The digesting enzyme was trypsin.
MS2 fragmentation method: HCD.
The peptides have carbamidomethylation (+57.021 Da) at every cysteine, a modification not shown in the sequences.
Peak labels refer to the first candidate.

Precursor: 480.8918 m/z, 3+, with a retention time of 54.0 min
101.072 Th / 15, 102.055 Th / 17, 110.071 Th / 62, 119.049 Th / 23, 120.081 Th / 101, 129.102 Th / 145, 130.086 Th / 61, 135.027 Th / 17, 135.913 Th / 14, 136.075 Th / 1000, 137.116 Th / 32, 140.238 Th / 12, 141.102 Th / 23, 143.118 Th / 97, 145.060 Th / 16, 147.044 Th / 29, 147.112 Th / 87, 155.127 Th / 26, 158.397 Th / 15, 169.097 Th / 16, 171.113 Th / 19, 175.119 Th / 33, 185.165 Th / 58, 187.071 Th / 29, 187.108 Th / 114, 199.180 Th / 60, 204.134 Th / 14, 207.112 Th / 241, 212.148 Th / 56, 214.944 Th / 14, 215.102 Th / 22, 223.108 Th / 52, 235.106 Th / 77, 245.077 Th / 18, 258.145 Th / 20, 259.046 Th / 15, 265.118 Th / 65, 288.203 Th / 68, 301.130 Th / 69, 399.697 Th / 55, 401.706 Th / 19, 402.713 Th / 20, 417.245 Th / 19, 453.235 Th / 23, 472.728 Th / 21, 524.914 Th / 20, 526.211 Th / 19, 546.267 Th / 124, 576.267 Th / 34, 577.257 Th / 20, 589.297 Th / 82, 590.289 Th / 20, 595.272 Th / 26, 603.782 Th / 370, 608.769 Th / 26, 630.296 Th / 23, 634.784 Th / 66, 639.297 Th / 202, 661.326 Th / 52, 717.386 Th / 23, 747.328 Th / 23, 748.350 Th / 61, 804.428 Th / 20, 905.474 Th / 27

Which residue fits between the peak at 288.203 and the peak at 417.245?
The gap is 129.042, which matches glutamate (E), residue mass 129.043.

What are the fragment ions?
175.12: y1 +R, 288.20: y2 +L, 417.25: y3 +E, 589.30: y5 +GD, 717.39: y6 +K, 804.43: y7 +S, 402.71: y7²⁺, 905.47: y8 +T, 453.24: y8²⁺, 546.27: y10²⁺ +GE, 603.78: y11²⁺ +N[Deamidated], 639.30: y12²⁺ +A, 235.11: b2 +YA, 595.27: y11-NH3²⁺, 630.30: y12-H2O²⁺, 207.11: a2, 187.07: int. AN[Deamidated], 245.08: int. DE, 102.06: imm. E, 136.08: imm. Y

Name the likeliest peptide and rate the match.
YAN[Deamidated]GETSKGDELR
How sure: confident, 99%
Lower-ranked matches: none close

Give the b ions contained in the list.
b2.